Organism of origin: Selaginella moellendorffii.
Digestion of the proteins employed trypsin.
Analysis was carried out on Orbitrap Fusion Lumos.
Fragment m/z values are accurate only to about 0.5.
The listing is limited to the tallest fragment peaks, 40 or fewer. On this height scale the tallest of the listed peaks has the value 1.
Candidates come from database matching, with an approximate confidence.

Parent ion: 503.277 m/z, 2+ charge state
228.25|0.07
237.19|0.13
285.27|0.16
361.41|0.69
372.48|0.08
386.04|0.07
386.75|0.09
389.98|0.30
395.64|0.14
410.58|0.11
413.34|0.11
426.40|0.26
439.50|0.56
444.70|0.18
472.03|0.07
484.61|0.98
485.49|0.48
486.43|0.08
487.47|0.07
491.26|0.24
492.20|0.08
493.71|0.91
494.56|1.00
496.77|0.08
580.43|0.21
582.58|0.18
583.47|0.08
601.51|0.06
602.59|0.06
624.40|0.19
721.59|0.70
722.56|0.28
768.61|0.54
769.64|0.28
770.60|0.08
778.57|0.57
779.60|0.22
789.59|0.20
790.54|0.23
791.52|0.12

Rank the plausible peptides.
GAVGPPTPGPR
Confidence: very high

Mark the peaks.
426.40 y4, 624.40 y6, 721.59 y7, 361.41 y7^2, 778.57 y8, 389.98 y8^2, 439.50 y9^2, 228.25 b3, 285.27 b4, 580.43 b7, 494.56 parent-18^2, 722.56 y7 13C, 779.60 y8 13C